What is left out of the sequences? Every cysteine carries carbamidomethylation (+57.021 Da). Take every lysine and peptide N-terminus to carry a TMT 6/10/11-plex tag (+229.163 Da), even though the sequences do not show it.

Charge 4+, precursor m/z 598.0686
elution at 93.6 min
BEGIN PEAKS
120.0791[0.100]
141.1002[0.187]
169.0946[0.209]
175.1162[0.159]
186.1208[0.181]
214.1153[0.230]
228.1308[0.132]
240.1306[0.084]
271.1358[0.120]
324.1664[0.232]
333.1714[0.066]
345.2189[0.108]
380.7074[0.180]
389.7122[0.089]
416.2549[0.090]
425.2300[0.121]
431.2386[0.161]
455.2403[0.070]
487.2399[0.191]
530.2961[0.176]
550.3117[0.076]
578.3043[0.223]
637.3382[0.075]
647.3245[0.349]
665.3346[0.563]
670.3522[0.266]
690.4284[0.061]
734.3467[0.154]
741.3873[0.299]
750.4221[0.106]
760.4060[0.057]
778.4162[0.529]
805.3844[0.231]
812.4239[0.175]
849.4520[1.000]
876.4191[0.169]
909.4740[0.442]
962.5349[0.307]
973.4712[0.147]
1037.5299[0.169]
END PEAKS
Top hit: SNFSLAILNVGAPAAGM(ox)NAAVR
Confidence: 0.99
Calculated mass: 2388.2787 Da; Intensity explained: 91%; Bond coverage: 14 of 21; Species: Mus musculus; Precursor neutral mass: 2388.245 Da
Fragment annotation: 120.0791: imm(F), 141.1002: internal AP-CO, 169.0946: internal AP, 175.1162: y1+, 186.1208: internal NV-CO, 214.1153: internal NV, 228.1308: internal LN, 240.1306: internal APA, 271.1358: internal NVG, 345.2189: y3+, 416.2549: y4+, 431.2386: b2+, 455.2403: y10-CH4SO++, 487.2399: y10++, 530.2961: y5+, 550.3117: a3+, 578.3043: b3+, 637.3382: a4+, 647.3245: b4-H2O+, 665.3346: b4+, 670.3522: y7-CH4SO+, 734.3467: y7+, 741.3873: y8-CH4SO+, 750.4221: a5+, 760.4060: b5-H2O+, 778.4162: b5+, 805.3844: y8+, 812.4239: y9-CH4SO+, 849.4520: b6+, 876.4191: y9+, 909.4740: y10-CH4SO+, 962.5349: b7+, 973.4712: y10+, 1037.5299: y12-CH4SO+

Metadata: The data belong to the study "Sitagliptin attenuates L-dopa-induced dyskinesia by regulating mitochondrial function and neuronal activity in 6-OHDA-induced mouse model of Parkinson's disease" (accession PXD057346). The sample comes from Mus musculus. Experimental condition: run type: fraction series; material: striatum; mixed conditions: vehicle + L-dopa and sitagliptin + L-dopa; fraction: fraction 03. For digestion, trypsin was used. Spectra were recorded on Orbitrap Exploris 240 using HCD fragmentation.